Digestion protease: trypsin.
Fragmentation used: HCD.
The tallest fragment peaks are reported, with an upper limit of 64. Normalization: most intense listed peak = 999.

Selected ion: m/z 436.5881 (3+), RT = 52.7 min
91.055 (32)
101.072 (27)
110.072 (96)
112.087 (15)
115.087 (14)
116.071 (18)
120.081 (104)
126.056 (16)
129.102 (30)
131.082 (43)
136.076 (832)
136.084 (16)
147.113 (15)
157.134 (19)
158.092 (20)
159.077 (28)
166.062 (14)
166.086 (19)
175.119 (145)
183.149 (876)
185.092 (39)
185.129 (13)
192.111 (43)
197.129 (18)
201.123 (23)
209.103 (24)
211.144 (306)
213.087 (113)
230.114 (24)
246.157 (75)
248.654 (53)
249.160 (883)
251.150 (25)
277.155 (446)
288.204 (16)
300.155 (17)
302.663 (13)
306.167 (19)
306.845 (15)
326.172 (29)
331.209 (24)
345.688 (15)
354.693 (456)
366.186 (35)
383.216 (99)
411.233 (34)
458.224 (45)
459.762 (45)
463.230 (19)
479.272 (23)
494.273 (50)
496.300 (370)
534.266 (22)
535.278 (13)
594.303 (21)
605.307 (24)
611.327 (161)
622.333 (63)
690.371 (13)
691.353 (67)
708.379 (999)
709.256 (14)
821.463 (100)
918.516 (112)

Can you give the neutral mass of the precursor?
Applying (m/z − 1.00728) × 3 yields 1306.742 Da.

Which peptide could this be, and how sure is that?
IYIPLPDIHAR, probability 0.99

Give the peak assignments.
{"708.379": "y6", "249.160": "a2", "183.149": "IP-CO internal", "136.076": "Imm-Y", "354.693": "y6++", "277.155": "b2", "496.300": "y4", "211.144": "IP internal", "611.327": "y5", "175.119": "y1", "213.087": "PD internal", "918.516": "y8", "821.463": "y7", "383.216": "y3", "110.072": "Imm-H", "246.157": "y2", "691.353": "y6-NH3", "248.654": "y4++", "459.762": "y8++", "192.111": "y3++", "185.092": "PD-CO internal", "366.186": "y3-NH3", "411.233": "y7++", "326.172": "LPD internal", "251.150": "IH internal", "209.103": "HA internal", "479.272": "y4-NH3", "534.266": "PDIHA internal", "594.303": "y5-NH3", "158.092": "y1-NH3", "463.230": "PDIH internal", "306.167": "y5++", "112.087": "Imm-R-NH3", "345.688": "y6-H2O++", "306.845": "y8+++", "690.371": "y6-H2O"}